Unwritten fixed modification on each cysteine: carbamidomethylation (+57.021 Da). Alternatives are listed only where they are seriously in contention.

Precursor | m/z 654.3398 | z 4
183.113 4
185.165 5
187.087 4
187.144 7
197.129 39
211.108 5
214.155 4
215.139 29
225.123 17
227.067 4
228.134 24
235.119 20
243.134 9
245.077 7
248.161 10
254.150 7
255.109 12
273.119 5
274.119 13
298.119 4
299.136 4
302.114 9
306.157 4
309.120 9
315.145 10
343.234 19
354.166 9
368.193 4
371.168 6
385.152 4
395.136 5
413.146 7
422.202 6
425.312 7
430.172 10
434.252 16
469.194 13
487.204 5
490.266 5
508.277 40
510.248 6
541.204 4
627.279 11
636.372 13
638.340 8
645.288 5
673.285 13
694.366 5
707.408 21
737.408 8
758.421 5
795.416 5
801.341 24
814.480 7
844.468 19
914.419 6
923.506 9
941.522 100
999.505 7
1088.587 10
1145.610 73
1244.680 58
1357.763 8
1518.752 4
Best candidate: ELEDWQIANGTIVGFPHAKPYTK
Estimated confidence: near certain
Close rivals: none
Modified residues: none
Molecular formula: C121H180N30O35
Monoisotopic mass: 2613.3227 Da
Intensity explained: 72%
Bonds covered: 16 of 22
Protein: Glutamate dehydrogenase (G4LYZ1)
Location: 322-344
Organism: Schistosoma mansoni
Observed mass: 2613.330 Da
Order not fixed by the main ion series: E1-L2, E3-D4, A8-N9, G10-T11, P20-Y21, T22-K23
Labelled peaks:
215.139 → a2
225.123 → b2-H2O
227.067 → int ED-H2O
235.119 → int PH
243.134 → b2
245.077 → int ED
248.161 → y2
255.109 → int NGT-H2O
273.119 → int NGT
274.119 → int DW-CO
302.114 → int DW
306.157 → int PHA
315.145 → int WQ
354.166 → b3-H2O
430.172 → int DWQ
434.252 → int PHAK
469.194 → b4-H2O
487.204 → b4
490.266 → y4-H2O
508.277 → y4
636.372 → y5
645.288 → a5
673.285 → b5
694.366 → int PHAKPY
707.408 → y6
758.421 → y14 2+
801.341 → b6
844.468 → y7
914.419 → b7
923.506 → y8-H2O
941.522 → y8
1088.587 → y9
1145.610 → y10
1244.680 → y11
1357.763 → y12

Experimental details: Organism: Schistosoma mansoni. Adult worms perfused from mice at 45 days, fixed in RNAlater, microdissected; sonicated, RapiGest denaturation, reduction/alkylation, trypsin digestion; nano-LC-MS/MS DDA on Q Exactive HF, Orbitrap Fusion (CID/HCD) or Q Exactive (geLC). Sample details: material: esophageal fragment; time: adult, 45 days after mouse infection. enzyme=trypsin.